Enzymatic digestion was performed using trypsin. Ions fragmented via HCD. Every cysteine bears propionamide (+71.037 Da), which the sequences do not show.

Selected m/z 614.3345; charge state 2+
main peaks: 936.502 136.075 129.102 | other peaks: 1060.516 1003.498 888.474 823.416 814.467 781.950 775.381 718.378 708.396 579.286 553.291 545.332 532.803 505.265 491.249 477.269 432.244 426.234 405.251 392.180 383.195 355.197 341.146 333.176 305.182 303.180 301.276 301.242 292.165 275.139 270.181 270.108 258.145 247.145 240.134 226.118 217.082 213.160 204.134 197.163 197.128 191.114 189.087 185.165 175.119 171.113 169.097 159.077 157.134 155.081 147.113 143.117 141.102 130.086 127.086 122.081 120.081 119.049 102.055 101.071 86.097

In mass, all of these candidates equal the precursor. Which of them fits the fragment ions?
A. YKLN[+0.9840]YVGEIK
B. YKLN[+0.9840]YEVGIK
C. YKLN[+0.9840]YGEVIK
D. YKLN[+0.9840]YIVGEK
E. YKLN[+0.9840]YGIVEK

D
The counts of b and y ions that match are 8 for A, 8 for B, 8 for C, 10 for D and 8 for E.

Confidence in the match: 99%
Fragment assignments:
L/I immonium 86.097
E immonium 102.055
y1-H2O 129.102
y1-NH3 130.086
Y immonium 136.075
y1 147.113
y2-H2O 258.145
internal IVG 270.181
b2-NH3 275.139
b2 292.165
y3 333.176
internal LN[+0.9840]Y 392.180
b3 405.251
y4 432.244
internal N[+0.9840]YIV 491.249
internal LN[+0.9840]YI 505.265
y9++ 532.803
y5 545.332
y6 708.396
y7 823.416
y8 936.502